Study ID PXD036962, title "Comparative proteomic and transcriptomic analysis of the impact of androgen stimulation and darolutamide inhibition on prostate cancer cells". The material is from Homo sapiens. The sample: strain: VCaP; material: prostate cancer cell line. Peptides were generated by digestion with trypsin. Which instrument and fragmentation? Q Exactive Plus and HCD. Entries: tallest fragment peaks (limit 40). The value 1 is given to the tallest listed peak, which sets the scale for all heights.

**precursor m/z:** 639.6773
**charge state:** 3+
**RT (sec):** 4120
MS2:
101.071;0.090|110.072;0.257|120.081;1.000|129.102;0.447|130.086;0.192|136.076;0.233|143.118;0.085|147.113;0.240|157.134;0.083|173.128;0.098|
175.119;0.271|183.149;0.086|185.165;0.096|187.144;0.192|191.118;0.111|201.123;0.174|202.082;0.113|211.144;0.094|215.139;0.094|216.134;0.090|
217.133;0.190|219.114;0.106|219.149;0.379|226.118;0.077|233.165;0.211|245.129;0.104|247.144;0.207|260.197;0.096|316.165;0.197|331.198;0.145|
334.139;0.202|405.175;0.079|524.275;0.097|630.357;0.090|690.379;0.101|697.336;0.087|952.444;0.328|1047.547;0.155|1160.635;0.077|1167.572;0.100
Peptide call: not identified
Precursor neutral mass: 1916.010 Da